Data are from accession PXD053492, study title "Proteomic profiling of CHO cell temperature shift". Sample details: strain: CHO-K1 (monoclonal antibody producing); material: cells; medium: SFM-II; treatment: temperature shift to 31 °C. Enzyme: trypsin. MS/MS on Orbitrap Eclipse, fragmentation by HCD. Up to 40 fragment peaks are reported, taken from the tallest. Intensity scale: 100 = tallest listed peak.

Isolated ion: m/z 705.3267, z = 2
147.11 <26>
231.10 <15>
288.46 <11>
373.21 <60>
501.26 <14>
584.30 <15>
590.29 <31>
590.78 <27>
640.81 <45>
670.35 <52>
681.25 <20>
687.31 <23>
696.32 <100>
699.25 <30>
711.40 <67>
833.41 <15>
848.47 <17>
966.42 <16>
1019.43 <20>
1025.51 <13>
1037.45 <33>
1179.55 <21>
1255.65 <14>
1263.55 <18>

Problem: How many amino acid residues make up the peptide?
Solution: It contains 13 residues.

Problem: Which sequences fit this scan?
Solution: ETSEDHPIGAPEK
Reliability: 0.99

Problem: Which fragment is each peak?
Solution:
147.11  y_1
231.10  b_2
373.21  y_3
501.26  y_5
590.29  y_11++
640.81  y_12++
681.25  b_6-H2O
696.32  precursor-H2O++
699.25  b_6
711.40  y_7
848.47  y_8
966.42  b_9
1019.43  b_10-H2O
1037.45  b_10
1179.55  y_11
1263.55  b_12

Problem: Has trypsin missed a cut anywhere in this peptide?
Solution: Zero.